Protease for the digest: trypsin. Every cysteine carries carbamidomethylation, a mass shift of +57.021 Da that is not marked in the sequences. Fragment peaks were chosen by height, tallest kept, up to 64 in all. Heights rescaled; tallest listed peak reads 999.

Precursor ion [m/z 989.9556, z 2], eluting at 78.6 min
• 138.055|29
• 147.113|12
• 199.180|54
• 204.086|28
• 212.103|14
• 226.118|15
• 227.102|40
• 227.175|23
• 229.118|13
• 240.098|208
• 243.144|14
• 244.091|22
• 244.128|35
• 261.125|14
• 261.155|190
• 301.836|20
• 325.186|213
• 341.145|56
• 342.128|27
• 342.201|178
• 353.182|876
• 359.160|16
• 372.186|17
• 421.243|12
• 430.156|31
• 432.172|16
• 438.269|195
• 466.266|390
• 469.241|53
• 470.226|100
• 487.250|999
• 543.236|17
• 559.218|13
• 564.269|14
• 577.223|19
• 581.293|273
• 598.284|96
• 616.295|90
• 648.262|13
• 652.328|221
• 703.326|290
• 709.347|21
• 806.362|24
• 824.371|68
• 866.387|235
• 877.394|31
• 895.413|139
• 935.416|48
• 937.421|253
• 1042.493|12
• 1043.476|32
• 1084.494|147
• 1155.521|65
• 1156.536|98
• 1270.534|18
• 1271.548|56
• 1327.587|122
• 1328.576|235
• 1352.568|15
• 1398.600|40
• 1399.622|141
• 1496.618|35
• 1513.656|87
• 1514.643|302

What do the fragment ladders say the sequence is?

The neutral mass is 1977.897 Da for the 2+ precursor at m/z 989.9556.

Here is the y series, read from the C-terminus and starting from water plus a proton (19.018):
y1 147.113: +128.095 = K
y2 261.155: +114.042 = N
y4 487.250: +226.095 = a gap that may be E + P (this step gives no order)
y5 616.295: +129.045 = E
y6 703.326: +87.031 = S
y7 866.387: +163.061 = Y
y8 937.421: +71.034 = A
y9 1084.494: +147.073 = F
y10 1155.521: +71.027 = A
y12 1327.587: +172.066 = a gap that may be A + T, or D + G (this step gives no order)
y? 1513.656: +186.069 = a gap that may be W, or A + D, or E + G (this step gives no order)
The last y ion falls 465.25 short of MH+, which corresponds to residues not identified by this step

Take a proton (1.007) as the start and read the b series from the N-terminus:
b? 240.098: +239.091 = residues not identified by this step
b? 353.182: +113.084 = L/I
b? 466.266: +113.084 = L/I
b? 581.293: +115.027 = D
b? 652.328: +71.035 = A
b? 709.347: +57.019 = G
b? 824.371: +115.024 = D
b? 895.413: +71.042 = A
b? 1042.493: +147.080 = F

So far the sequence reads {239.091}LLDAGDAFAYSE{226.095}NK, with masses in place of the unread parts. Mass does not tell L from I, so L stands for either.

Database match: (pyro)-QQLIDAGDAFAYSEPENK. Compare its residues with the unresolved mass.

The gap of 239.091 is (pyro)-QQ, calculated 239.091.
The gap of 226.095 is PE, calculated 226.095.
Its calculated mass is 1977.896 Da, and the precursor gives 1977.897.

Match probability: 99%
Labelled peaks: 147.113 is y_1, 199.180 is internal LI-CO, 212.103 is a_2, 227.102 is internal EP, 227.175 is internal LI, 229.118 is internal ID, 240.098 is b_2, 243.144 is y_2-H2O, 244.091 is internal EN, 244.128 is y_2-NH3, 261.155 is y_2, 325.186 is a_3, 341.145 is internal PEN, 342.201 is internal LID, 353.182 is b_3, 372.186 is y_3-H2O, 438.269 is a_4, 466.266 is b_4, 469.241 is y_4-H2O, 470.226 is y_4-NH3, 487.250 is y_4, 564.269 is b_5-NH3, 581.293 is b_5, 598.284 is y_5-H2O, 616.295 is y_5, 652.328 is b_6, 703.326 is y_6, 709.347 is b_7, 806.362 is b_8-H2O, 824.371 is b_8, 866.387 is y_7, 895.413 is b_9, 937.421 is y_8, 1042.493 is b_10, 1084.494 is y_9, 1155.521 is y_10, 1327.587 is y_12, 1496.618 is y_14-NH3, 1513.656 is y_14